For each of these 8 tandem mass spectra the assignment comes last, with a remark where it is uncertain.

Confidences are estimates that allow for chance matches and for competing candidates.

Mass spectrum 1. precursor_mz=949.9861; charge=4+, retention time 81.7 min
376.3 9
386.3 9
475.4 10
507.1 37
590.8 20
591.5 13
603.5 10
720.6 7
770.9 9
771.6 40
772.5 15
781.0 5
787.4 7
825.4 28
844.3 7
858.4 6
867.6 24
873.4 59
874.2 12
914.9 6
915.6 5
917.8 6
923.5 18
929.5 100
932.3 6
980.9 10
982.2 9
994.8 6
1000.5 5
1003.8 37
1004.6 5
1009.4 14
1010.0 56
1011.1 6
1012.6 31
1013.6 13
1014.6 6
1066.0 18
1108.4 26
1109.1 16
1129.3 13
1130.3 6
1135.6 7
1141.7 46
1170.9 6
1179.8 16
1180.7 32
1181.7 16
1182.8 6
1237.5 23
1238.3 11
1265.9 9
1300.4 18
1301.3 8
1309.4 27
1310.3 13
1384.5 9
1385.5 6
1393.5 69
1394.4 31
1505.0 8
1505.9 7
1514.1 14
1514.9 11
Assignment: [TMT6plex]-SRPEAVSHPLNTVTEDMYTN[Deamidated]GSPAPGSPAQVK[TMT6plex]
Match confidence: 60%
Runners-up: [TMT6plex]-SRPEAVSHPLN[Deamidated]TVTEDMYTNGSPAPGSPAQVK[TMT6plex] (10%); anything else (30%)
Marked peaks, assuming the first:
  929.5 b24³⁺
  1393.5 b24²⁺
  873.4 b22³⁺
  1010.0 y27³⁺
  771.6 y5
  507.1 y8²⁺
  1180.7 y10
  1012.6 y8
  825.4 b20³⁺
  1309.4 b22²⁺
  1108.4 b30³⁺
  1237.5 b20²⁺
  590.8 y10²⁺
  1300.4 b22-H2O²⁺
  1181.7 y10 13C
  1109.1 y30³⁺
  1179.8 b19²⁺
  772.5 y5 13C
  1514.1 b27²⁺ or y27²⁺
  1129.3 b18²⁺
  1013.6 y8 13C
  603.5 y3
  475.4 y2
  980.9 b26³⁺
  1265.9 b21²⁺
  376.3 y1
  982.2 b16²⁺
  1384.5 b24-H2O²⁺
  720.6 y13²⁺
  844.3 b21³⁺
  994.8 y8-H2O
  858.4 y6
  915.6 y7

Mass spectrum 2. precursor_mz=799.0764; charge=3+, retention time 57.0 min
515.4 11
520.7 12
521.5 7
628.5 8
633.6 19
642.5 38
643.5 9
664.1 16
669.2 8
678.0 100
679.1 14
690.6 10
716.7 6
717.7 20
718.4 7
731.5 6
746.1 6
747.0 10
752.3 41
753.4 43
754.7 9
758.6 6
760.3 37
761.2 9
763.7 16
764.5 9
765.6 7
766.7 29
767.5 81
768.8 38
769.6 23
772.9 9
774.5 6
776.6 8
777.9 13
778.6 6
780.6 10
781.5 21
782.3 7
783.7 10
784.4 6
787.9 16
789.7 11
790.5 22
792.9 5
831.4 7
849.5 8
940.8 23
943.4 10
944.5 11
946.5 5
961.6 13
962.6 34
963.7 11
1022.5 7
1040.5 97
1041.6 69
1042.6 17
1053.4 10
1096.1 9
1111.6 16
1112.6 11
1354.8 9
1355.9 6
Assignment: [TMT6plex]-SLSSTGSLPSHAPPSEDAATPR at M+1
Match confidence: 80%
Runners-up: anything else (20%)
Marked peaks:
  678.0 b12²⁺
  1040.5 y10
  1041.6 y10 13C
  642.5 b11²⁺
  962.6 b8
  940.8 b17²⁺
  633.6 b11-H2O²⁺
  1111.6 y11
  963.7 b8 13C
  1112.6 y11 13C
  515.4 y5
  944.5 b8-H2O
  1053.4 b20-H2O²⁺
  943.4 y9
  1354.8 b12
  849.5 b7
  1022.5 y10-H2O
  831.4 b7-H2O
  1355.9 b12 13C
  792.9 p-H2O³⁺

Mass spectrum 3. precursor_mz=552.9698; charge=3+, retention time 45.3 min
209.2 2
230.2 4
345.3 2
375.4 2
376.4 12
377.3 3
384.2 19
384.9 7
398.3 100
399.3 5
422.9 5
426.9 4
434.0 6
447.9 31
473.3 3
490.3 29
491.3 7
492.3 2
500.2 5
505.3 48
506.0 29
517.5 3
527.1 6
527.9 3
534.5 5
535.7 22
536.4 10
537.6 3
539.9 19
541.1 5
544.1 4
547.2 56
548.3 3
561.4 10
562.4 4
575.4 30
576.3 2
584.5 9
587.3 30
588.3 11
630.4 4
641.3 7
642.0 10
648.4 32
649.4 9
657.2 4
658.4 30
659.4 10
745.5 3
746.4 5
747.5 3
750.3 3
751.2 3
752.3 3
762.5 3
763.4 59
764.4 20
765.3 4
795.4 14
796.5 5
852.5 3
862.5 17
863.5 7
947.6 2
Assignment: no reliable match

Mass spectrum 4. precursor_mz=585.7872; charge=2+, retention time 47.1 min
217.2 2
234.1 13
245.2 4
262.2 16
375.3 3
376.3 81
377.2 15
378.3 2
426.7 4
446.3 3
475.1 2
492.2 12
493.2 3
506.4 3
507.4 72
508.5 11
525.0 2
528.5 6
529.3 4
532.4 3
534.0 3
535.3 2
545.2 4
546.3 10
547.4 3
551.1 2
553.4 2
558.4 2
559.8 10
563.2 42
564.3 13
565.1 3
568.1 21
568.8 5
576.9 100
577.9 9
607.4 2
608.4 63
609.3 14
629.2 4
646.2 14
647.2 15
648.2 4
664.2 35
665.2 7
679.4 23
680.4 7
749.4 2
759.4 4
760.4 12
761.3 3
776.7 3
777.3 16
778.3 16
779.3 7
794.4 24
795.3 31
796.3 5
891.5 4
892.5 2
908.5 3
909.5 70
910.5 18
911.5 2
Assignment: NFDDATMK[TMT6plex]
Match confidence: 99%
Runners-up: nothing close
Marked peaks:
  576.9 p-H2O²⁺
  376.3 y1
  507.4 y2
  909.5 y6
  608.4 y3
  563.2 b5
  664.2 b6
  795.3 b7
  794.4 y5
  679.4 y4
  910.5 y6 13C
  778.3 b7-NH3
  777.3 b7-H2O
  262.2 b2
  647.2 b6-NH3
  646.2 b6-H2O
  609.3 y3 13C
  234.1 a2
  564.3 b5 13C
  492.2 b4
  508.5 y2 13C
  546.3 b5-NH3
  665.2 b6 13C
  779.3 b7-NH3 13C
  680.4 y4 13C
  796.3 b7 13C
  245.2 b2-NH3
  545.2 b5-H2O
  648.2 b6-NH3 13C
  891.5 y6-H2O
  493.2 b4 13C
  547.4 b5-NH3 13C
  535.3 a5

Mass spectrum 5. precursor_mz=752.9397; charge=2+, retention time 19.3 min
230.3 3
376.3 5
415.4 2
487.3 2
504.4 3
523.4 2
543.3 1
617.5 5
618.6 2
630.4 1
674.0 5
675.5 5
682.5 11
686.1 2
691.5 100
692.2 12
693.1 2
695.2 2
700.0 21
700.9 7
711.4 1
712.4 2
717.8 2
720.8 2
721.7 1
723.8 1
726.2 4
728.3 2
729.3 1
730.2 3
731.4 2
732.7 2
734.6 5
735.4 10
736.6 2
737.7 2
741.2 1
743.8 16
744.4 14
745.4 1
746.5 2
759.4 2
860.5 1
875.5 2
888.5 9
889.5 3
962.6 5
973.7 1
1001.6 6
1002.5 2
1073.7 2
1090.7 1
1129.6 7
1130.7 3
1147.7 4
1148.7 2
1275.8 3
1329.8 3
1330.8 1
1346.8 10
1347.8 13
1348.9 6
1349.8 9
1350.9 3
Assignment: K[TMT6plex]GQSEEIQK[TMT6plex]
Match confidence: 75%
Runners-up: [TMT6plex]-KGQSEEIQK[TMT6plex] (20%)
Marked peaks, assuming the first:
  743.8 p-H2O²⁺
  888.5 b6
  1001.6 b7
  617.5 y3
  376.3 y1
  962.6 y6
  1147.7 y8
  504.4 y2
  889.5 b6 13C
  1073.7 y7-NH3
  759.4 b5
  618.6 y3 13C
  746.5 y4
  1002.5 b7 13C
  1148.7 y8 13C
  630.4 b4

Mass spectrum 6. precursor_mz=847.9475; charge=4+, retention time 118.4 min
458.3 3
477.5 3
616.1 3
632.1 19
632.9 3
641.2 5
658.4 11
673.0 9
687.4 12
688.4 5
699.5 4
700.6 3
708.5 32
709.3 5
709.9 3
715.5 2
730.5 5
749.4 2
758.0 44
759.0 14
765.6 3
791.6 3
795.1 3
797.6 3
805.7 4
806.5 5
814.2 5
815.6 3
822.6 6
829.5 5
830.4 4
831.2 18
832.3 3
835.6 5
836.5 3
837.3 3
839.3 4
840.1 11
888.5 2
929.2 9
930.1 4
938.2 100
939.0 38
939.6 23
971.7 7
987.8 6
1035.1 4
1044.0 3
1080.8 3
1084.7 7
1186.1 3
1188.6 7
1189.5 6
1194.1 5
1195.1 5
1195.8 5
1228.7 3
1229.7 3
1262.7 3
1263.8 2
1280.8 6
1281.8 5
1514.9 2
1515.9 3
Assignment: [TMT6plex]-MGQLGLGNQTDAVPSPAQIMYN[Deamidated]GQPITK[TMT6plex]
Match confidence: 80%
Runners-up: anything else (20%)
Marked peaks:
  938.2 y15²⁺
  758.0 b13²⁺
  708.5 b12²⁺
  687.4 y4
  673.0 b11²⁺
  929.2 y15-H2O²⁺
  1280.8 y22²⁺
  688.4 y4 13C
  829.5 b6
  806.5 b14²⁺
  699.5 b5-NH3
  815.6 y5
  1080.8 y18²⁺
  477.5 y2

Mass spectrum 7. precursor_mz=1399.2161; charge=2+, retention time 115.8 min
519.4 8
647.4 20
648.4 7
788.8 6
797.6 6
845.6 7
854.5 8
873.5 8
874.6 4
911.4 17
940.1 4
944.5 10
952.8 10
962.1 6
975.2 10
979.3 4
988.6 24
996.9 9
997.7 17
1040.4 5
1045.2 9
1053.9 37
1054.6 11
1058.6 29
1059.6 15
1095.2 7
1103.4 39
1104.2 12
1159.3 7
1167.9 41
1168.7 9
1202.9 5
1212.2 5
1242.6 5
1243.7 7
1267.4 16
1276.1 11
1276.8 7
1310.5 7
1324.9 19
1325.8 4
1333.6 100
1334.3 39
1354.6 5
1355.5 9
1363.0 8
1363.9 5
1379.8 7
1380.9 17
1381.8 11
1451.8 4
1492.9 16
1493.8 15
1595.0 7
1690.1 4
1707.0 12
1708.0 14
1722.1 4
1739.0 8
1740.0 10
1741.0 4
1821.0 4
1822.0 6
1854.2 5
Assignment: [TMT6plex]-AAFQPEAN[Deamidated]PSHLTLNTALVESEDL
Match confidence: 70%
Runners-up: [TMT6plex]-AAFQPEANPSHLTLN[Deamidated]TALVESEDL (15%); anything else (15%)
Marked peaks, assuming the first:
  1333.6 b23²⁺
  1167.9 b20²⁺
  1103.4 b19²⁺
  1053.9 b18²⁺
  647.4 b4
  1380.9 b11
  997.7 b17²⁺
  1708.0 b14
  1381.8 b11 13C
  944.5 b7
  1740.0 y16 13C
  1739.0 y16
  854.5 b14²⁺
  873.5 b6
  519.4 b3
  648.4 b4 13C
  1595.0 b13
  1243.7 b10
  1822.0 b15
  962.1 b16²⁺
  1690.1 b14-H2O
  874.6 b6 13C

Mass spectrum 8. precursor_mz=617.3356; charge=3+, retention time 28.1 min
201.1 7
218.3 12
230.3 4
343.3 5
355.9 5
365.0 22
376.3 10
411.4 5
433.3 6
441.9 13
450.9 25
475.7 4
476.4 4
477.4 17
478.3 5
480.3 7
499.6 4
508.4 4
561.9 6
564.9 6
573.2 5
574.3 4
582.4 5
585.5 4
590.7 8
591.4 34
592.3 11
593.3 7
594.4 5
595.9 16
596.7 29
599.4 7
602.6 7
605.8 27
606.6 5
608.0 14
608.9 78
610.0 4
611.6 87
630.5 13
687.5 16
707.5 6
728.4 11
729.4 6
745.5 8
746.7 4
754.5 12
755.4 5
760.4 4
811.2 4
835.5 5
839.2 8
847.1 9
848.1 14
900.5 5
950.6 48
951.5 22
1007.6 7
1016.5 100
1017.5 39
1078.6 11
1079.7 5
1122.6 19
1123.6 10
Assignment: [TMT6plex]-LHLNQN[Deamidated]GDHNTK[TMT6plex]
Match confidence: 99%
Runners-up: nothing close
Marked peaks:
  611.6 p-H2O³⁺
  950.6 b6
  591.4 y3
  450.9 y6²⁺
  951.5 b6 13C
  365.0 y4²⁺
  1122.6 b8
  477.4 y2
  687.5 b10²⁺
  441.9 y6-H2O²⁺
  630.5 b9²⁺
  754.5 y11²⁺
  728.4 y4
  592.3 y3 13C
  376.3 y1
  1123.6 b8 13C
  480.3 b2
  1007.6 b7
  561.9 b8²⁺
  729.4 y4 13C
  707.5 b4
  835.5 b5
  343.3 b1
  900.5 y6
  478.3 y2 13C
  508.4 y7²⁺
  475.7 b6²⁺

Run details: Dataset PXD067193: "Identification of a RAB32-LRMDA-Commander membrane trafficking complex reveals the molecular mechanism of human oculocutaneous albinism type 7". Sampled organism(s): Homo sapiens. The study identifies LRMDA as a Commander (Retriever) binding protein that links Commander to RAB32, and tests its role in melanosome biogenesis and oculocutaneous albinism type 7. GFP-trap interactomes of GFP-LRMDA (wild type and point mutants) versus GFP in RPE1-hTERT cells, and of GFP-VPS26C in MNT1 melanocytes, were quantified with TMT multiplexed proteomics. GFP-trap pulldowns from stably transduced cells; on-bead reduction, alkylation, trypsin digestion; TMT 10plex/TMTpro16 labelling, pooling, high-pH RP fractionation; nano-LC Orbitrap Fusion SPS-MS3 data-dependent acquisition; Proteome Discoverer quantification. Sample details: material: GFP-trap pulldown from cultured cells; treatment: GFP-trap pull-down; method: TMT 10plex, high-pH fractionated, SPS-MS3, Proteome Discoverer result file. Cleavage enzyme: trypsin. The method of fragmentation was CID. Fragment m/z values are accurate only to about 0.5.